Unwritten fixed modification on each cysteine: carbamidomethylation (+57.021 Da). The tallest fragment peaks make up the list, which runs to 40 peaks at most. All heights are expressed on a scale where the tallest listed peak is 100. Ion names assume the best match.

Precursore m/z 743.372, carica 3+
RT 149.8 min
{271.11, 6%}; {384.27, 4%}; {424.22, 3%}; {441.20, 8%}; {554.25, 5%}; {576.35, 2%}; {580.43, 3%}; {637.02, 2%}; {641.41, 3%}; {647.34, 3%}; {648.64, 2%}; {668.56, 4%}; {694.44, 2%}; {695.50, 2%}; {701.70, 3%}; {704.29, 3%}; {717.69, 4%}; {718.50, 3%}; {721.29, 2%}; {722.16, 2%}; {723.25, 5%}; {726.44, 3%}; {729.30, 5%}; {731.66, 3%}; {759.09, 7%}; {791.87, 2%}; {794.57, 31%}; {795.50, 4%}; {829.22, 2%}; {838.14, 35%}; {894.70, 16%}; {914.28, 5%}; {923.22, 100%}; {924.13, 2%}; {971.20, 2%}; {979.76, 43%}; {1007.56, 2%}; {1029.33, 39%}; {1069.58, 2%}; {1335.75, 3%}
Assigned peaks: b2 at 271.11, b3 at 384.27, b4-NH3 at 424.22, b4 at 441.20, b5 at 554.25, y4 at 576.35, y9++ at 580.43, y10++ at 637.02, b6 at 641.41, y5 at 647.34, b12++ at 668.56, b7-H2O at 694.44, y11++ at 701.70, y12++ at 759.09, y13++ or y6 at 794.57, y14++ at 838.14, y15++ at 894.70, y16++ at 923.22, y17++ at 979.76, y18++ at 1029.33, b10 at 1069.58, b12 at 1335.75
Proposed sequence: [+43.0058]-QVLGLSADELHEVFAEWNK, high, 90%
Molecular formula: C100H150N26O32
Matched intensity: 86%
Cleavages seen: 13 of 18
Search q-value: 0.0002
Residues whose order the peaks leave open: H11-E12, V13-F14, E16-K19

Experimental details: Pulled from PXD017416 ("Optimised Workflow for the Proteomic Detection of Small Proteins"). The sample comes from Bacillus subtilis subsp. subtilis str. 168. Conditions of this sample: strain: 168 trp+; material: cells; extract: Lys-C digest; method: LTQ Orbitrap Elite, CID. Fragmented by CID. The fragment scans are low resolution (about ±0.5 m/z).